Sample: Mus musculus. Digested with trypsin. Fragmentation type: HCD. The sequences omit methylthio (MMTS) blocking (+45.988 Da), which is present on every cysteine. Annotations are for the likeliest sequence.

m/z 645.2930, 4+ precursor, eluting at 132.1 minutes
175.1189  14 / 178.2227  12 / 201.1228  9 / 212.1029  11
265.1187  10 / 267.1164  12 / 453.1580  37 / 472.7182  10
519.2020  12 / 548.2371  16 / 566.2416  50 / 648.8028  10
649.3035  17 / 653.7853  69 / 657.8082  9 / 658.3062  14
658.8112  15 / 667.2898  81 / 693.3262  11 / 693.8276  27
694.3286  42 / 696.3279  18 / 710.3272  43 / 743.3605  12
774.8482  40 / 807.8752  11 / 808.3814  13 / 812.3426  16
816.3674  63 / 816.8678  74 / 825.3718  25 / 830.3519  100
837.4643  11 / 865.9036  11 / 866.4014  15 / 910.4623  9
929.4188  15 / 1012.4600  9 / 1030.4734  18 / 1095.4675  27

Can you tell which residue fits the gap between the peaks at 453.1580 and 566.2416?
Gap 113.0836: leucine or isoleucine (L/I), residue mass 113.0841.

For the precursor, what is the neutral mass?
2577.143 Da, calculated as (m/z − 1.00728) × 4.

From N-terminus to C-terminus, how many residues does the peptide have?
The peptide has 21 residues.

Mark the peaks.
175.1189 = y1 +R; 453.1580 = y3 +CE; 566.2416 = y4 +L; 667.2898 = y5 +T; 830.3519 = y6 +Y; 929.4188 = y7 +V; 1030.4734 = y8 +T; 693.8276 = y11++ +NLE; 816.3674 = y20+++; 519.2020 = b4; 866.4014 = b7 +PLH; 1095.4675 = b9 +ND; 548.2371 = b9++; 653.7853 = b11++ +PN; 710.3272 = b12++ +L; 774.8482 = b13++ +E; 825.3718 = b14++ +T; 812.3426 = y6-H2O; 1012.4600 = y8-H2O; 865.9036 = b15-H2O++; 267.1164 = a2; 201.1228 = TV internal; 212.1029 = PN internal; 265.1187 = YT internal; 694.3286 = y11++ isotope

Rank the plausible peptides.
MYSHPLHNDPNLETVYTLCER
Estimated confidence: near certain

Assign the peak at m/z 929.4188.
m/z 929.4188 is assigned as y7, that is, the last 7 residues (VYTLCER), charge 1+.

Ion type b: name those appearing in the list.
b4, b7, b9, b11, b12, b13 and b14.

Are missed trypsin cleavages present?
No, none.

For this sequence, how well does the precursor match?
The m/z calculates to 645.2935, so the error is -0.8 ppm.